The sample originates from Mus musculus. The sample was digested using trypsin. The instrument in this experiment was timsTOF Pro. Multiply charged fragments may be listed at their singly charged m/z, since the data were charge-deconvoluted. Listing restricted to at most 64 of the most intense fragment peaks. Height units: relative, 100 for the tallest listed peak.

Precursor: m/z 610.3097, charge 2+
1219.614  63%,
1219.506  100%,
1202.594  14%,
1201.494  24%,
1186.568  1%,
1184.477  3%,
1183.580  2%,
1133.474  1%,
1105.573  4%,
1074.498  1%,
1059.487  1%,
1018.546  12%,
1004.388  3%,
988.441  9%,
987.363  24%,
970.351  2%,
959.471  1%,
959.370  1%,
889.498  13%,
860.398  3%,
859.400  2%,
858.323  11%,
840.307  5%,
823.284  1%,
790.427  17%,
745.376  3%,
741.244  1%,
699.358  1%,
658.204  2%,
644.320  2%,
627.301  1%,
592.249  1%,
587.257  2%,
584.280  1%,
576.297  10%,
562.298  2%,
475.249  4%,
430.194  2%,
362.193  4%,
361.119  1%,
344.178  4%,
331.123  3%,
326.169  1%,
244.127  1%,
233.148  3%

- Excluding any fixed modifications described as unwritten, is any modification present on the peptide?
  Yes. To be listed: hydroxyisobutyrylation on K5.

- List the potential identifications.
  NSEVK[hydroxyisobutyryl]TDVNK - 0.90

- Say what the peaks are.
    475.249 y(4)
  576.297 y(5)
  790.427 y(6)
  889.498 y(7)
  1018.546 y(8)
  1105.573 y(9)
  331.123 b(3)
  430.194 b(4)
  644.320 b(5)
  745.376 b(6)
  860.398 b(7)
  959.471 b(8)
  244.127 y(2)-NH3
  627.301 b(5)-NH3
  1219.614 precursor

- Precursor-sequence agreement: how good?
  -3.6 ppm, based on a calculated m/z of 610.3119.